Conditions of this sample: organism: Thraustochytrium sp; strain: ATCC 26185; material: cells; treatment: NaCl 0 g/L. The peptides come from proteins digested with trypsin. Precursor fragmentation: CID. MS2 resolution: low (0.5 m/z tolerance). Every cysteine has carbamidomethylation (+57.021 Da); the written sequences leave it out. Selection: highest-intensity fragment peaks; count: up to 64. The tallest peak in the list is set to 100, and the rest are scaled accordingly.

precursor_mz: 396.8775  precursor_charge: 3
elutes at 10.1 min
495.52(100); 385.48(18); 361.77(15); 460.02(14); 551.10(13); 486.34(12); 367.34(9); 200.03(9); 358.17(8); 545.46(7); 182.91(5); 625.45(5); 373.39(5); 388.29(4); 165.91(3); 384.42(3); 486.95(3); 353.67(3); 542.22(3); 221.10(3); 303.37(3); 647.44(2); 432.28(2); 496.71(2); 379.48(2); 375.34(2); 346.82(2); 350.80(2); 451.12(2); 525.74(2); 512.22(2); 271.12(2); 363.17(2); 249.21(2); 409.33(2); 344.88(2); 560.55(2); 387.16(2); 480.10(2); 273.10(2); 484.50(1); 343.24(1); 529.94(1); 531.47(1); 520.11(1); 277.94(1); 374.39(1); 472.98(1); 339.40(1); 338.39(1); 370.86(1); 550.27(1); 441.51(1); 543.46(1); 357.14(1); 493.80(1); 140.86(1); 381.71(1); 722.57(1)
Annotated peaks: 647.44 y5; 460.02 y8++; 495.52 y9++; 200.03 b2; 271.12 b3; 542.22 b6; 486.34 y9-H2O++; 367.34 y10-H2O+++
ID: AQATAVYHTAR, probability 0.99
Modified residues: none
Error: +5.0 ppm